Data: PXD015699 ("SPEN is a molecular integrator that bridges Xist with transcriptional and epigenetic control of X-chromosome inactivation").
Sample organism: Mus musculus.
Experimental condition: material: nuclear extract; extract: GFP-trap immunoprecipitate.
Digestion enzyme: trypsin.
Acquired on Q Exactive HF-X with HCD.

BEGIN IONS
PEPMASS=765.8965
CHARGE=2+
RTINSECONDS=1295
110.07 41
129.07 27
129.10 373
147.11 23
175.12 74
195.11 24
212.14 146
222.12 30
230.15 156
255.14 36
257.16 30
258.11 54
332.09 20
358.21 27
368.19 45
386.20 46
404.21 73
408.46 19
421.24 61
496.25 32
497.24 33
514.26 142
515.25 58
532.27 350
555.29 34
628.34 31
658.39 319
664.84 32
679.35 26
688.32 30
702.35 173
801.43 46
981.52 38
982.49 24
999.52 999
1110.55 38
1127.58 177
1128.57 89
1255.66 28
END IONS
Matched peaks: 175.12 y1; 212.14 internal TK-H2O; 230.15 internal TK; 255.14 y2-NH3; 257.16 internal KQ; 258.11 b3-H2O; 358.21 internal TKQ; 386.20 b4-H2O; 404.21 b4; 514.26 b5-H2O; 515.25 b5-NH3; 532.27 b5; 555.29 y12-H2O 2+; 628.34 y13 2+; 702.35 y8; 801.43 y9; 981.52 y11-H2O; 982.49 y11-NH3; 999.52 y11; 1110.55 y12-NH3; 1127.58 y12
Interpretation: SSTKQPTVGGTGSAPR
Conf.: fairly high
Other possibilities: nothing close
Formula: C62H107N21O24
Calculated monoisotopic mass: 1529.7798 Da
Matched intensity: 69%
Protein's organism: Mus musculus
Neutral mass: 1529.778 Da